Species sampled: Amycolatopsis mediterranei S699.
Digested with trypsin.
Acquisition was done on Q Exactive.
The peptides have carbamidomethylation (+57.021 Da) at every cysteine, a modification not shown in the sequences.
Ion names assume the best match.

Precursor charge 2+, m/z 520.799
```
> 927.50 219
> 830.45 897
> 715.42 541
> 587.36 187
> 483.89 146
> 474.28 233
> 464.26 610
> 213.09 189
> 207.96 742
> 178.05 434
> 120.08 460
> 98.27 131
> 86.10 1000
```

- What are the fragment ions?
  y3 +LWR	474.28
y4 +L	587.36
y5 +Q	715.42
y6 +D	830.45
y7 +P	927.50
y7++	464.26
int. PD	213.09
Imm-L/I	86.10

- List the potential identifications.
  LPDQLLWR, 99%

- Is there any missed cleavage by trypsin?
  None present.

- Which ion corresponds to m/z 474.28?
  The peak at m/z 474.28 comes from y3, that is, the last 3 residues (LWR), charge 1+.

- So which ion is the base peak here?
  m/z 86.10 is identified as Imm-L/I, representing the immonium ion of leucine or isoleucine.